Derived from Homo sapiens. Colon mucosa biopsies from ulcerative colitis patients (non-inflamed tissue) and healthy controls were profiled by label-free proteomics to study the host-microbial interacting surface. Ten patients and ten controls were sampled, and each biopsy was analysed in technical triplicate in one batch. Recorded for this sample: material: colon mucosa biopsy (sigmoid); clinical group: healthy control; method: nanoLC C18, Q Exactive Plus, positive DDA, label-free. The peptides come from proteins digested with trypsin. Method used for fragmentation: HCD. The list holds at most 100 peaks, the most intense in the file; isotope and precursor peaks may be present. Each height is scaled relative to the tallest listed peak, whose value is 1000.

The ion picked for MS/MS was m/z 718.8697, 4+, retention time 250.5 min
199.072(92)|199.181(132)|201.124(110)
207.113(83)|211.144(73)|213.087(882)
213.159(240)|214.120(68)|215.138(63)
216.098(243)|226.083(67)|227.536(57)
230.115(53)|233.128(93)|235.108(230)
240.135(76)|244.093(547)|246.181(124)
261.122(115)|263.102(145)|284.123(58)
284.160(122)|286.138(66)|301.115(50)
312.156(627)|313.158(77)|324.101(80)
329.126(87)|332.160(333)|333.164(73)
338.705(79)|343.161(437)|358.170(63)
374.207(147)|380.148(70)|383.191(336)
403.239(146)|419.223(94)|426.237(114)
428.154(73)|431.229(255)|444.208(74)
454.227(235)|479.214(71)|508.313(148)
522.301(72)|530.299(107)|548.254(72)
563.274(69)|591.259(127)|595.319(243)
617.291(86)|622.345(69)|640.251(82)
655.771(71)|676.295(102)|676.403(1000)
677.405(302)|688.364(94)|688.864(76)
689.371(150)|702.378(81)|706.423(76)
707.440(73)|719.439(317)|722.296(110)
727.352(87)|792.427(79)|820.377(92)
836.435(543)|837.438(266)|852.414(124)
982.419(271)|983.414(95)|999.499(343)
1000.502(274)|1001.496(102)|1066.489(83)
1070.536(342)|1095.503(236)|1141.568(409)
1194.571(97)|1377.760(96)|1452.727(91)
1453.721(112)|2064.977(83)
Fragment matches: 676.40 y6; 312.16 internal-PDV; 244.09 b2; 836.44 y7; 343.16 b3; 1141.57 y10; 999.50 y8; 1070.54 y9; 383.19 internal-PDVA; 332.16 internal-PAY; 677.41 y6 isotope; 1000.50 y8 isotope; 982.42 b8; 837.44 y7 isotope; 431.23 internal-PAYV; 216.10 a2; 1095.50 b9; 454.23 internal-PDVAA; 508.31 y4; 374.21 internal-PYL; 246.18 y2; 1453.72 y13 isotope; 722.30 b6; 530.30 internal-PAYVV; 1194.57 b10; 983.41 b8 isotope; 1452.73 y13; 329.13 internal-C(+57.02)PA; 617.29 internal-PDVAAY; 338.71 y6++; 313.16 internal-PDV isotope; 444.21 b4; 333.16 internal-PAY isotope; 479.21 internal-VTYD; 380.15 internal-TYD; 226.08 b2-H2O; 286.14 internal-DVA
Peptide call: NEVTYDPYLVLIPDVAAYC(+57.02)PAYVVK - confident, 99%
PTMs: carbamidomethylation on C19
Formula: C135H202N28O39S
Theoretical neutral mass: 2871.4405 Da
Precursor error: +3.2 ppm
Bond coverage: 15 of 24
Protein match: IgGFc-binding protein (FCGBP, Q9Y6R7)